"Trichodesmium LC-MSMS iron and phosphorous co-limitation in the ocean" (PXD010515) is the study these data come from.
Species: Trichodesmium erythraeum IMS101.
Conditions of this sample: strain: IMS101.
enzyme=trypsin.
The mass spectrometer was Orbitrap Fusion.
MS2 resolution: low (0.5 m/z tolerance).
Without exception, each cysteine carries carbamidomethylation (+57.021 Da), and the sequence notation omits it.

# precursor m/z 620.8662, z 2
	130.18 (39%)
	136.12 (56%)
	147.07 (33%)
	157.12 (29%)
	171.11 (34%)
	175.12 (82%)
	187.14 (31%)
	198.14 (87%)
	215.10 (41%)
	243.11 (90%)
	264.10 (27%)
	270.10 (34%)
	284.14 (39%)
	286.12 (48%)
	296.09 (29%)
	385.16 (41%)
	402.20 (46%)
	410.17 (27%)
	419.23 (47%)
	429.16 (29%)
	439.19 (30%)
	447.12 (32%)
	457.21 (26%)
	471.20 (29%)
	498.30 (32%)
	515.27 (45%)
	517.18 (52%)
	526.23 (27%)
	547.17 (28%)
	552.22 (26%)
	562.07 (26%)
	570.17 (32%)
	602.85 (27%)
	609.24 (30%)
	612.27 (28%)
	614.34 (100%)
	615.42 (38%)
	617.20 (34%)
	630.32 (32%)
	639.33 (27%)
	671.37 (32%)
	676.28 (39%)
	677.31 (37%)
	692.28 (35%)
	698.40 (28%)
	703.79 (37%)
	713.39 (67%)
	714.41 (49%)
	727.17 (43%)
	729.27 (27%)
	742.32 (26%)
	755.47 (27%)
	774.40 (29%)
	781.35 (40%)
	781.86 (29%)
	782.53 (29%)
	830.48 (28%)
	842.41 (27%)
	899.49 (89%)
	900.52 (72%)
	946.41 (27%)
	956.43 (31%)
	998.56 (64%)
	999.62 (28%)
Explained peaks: y(1) = 175.12, y(4) = 402.20, y(5) = 515.27, y(6) = 614.34, y(7) = 713.39, y(8) = 842.41, y(9) = 899.49, y(10) = 998.56, b(2) = 243.11, y(1)-H2O = 157.12, b(6)-H2O = 609.24, a(2) = 215.10, a(7) = 698.40, y(6) 13C = 615.42, y(10) 13C = 999.62
First choice: LEVGEVVIGAVR (near certain)
Calculated monoisotopic mass: 1239.7187 Da | Explained intensity: 32% | Protein: SSU ribosomal protein S1P (Tery_4663, Q10VU3) | Location: 194-205 | Species: Trichodesmium erythraeum | Observed mass: 1239.718 Da